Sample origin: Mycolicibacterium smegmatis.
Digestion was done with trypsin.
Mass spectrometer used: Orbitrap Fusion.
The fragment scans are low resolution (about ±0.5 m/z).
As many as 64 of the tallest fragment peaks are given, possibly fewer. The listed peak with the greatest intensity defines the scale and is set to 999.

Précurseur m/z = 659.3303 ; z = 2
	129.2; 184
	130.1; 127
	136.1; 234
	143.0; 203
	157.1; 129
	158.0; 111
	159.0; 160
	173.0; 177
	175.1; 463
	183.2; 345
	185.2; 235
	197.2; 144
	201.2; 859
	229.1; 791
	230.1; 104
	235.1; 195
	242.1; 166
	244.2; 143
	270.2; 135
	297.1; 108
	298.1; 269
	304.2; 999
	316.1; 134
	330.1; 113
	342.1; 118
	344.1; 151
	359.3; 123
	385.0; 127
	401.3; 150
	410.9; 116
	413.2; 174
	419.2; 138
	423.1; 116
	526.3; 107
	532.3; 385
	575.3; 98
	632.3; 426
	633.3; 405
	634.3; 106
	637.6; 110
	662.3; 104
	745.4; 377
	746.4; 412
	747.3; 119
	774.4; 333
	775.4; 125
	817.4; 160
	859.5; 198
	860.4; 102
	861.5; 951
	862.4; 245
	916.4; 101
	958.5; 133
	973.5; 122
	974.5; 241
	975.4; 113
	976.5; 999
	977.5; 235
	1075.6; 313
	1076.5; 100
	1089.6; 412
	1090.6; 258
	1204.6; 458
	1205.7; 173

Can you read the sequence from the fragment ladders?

A neutral mass of 1316.646 Da follows from the precursor at m/z 659.3303 with charge 2+.

With water plus a proton (19.018) as the starting point, the y ladder from the C-terminus reads:
y1 175.1: +156.1 = R
y2 304.2: +129.1 = E
y3 419.2: +115.0 = D
y4 532.3: +113.1 = L/I
y6 774.4: +242.1 = a gap that may be E + L/I, or K/Q + N (this step gives no order)
y7 861.5: +87.1 = S
y8 976.5: +115.0 = D
y9 1089.6: +113.1 = L/I
y10 1204.6: +115.0 = D
From the last y ion to the intact peptide (MH+): 113.1 = L/I

These singly charged ions give only part of the sequence: LDLDS(242.1 Da)LDER. Each L may be isoleucine.

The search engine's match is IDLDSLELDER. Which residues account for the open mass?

LE accounts for the 242.1 gap (calc. 242.127).
The whole peptide comes to 1316.646 Da, against 1316.646 measured.

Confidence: 0.99
Interpreted peaks:
157.1 y1-H2O
175.1 y1
201.2 a2
229.1 b2
304.2 y2
419.2 y3
526.3 b5-H2O
532.3 y4
774.4 y6
775.4 y6 M+1
861.5 y7
862.4 y7 M+1
958.5 y8-H2O
976.5 y8
977.5 y8 M+1
1089.6 y9
1090.6 y9 M+1
1204.6 y10
1205.7 y10 M+1